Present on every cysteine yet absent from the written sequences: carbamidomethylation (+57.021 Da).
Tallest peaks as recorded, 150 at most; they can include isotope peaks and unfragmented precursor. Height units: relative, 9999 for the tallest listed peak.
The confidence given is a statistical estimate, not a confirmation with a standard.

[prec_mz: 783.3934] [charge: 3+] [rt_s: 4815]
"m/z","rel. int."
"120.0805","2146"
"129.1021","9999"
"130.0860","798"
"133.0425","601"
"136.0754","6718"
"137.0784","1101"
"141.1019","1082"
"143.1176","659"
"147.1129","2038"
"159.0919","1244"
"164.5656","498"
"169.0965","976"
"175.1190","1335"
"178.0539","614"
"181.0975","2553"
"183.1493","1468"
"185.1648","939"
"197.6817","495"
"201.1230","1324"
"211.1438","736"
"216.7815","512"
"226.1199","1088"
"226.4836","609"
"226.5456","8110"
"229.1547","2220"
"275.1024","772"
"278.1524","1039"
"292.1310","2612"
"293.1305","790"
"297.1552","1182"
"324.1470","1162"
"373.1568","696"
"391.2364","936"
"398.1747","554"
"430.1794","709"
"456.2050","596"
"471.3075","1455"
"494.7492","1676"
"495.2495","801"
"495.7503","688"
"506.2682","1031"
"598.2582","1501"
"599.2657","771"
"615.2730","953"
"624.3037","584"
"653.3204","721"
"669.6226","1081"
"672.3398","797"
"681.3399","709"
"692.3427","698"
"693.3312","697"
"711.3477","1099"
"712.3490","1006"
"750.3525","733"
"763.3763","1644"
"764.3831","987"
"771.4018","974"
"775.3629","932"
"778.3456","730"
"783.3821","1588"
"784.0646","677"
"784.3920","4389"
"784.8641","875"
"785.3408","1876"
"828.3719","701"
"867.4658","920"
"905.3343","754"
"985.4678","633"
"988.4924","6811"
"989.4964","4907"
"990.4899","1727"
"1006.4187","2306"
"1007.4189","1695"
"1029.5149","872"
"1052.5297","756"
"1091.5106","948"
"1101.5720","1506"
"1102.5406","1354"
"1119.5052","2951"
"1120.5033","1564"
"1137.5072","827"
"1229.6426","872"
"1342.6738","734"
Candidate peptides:
#1 YQWHYNNIKLPQAWDIMK | 0.99
Modified residues: none
Theoretical neutral mass: 2347.1572 Da
Error: +0.5 ppm
Matched intensity: 54%
Bonds covered: 13 of 17
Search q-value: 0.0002
Source protein: Subtilisin-like serine protease (Ferpe_1165, H9UCM0)
Taxon: Fervidobacterium pennivorans
Precursor neutral mass: 2347.158 Da
Residues whose order the peaks leave open: Y1-Q2, W3-H4, P11-Q12
Matched peaks:
mz,ion
147.11,y(1)
278.15,y(2)
391.24,y(3)
506.27,y(4)
692.34,y(5)
763.38,y(6)
988.49,y(8)
494.75,y(8) 2+
1101.57,y(9)
867.47,y(14) 2+
292.13,b(2)
615.27,b(4)
778.35,b(5)
1006.42,b(7)
1119.51,b(8)
624.30,b(9) 2+
129.10,y(1)-H2O
130.09,y(1)-NH3
275.10,b(2)-NH3
1342.67,b(10)-H2O
672.34,b(10)-NH3 2+
1091.51,a(8)
297.16,internal PQA
598.26,internal PQAWD
711.35,internal PQAWDI
136.08,imm. Y
159.09,imm. W
137.08,imm. Y isotope
495.25,y(8) 2+ isotope
495.75,y(8) 2+ 2nd isotope
599.27,internal PQAWD isotope
712.35,internal PQAWDI isotope
764.38,y(6) isotope
989.50,y(8) isotope
1007.42,b(7) isotope
1120.50,b(8) isotope

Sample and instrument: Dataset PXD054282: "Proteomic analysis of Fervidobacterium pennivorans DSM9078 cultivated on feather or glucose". The origin of the sample is Fervidobacterium pennivorans DSM 9078. Recorded for this sample: strain: DSM 9078; genome: CP003260. The protease used was trypsin. Run on Orbitrap Exploris 480.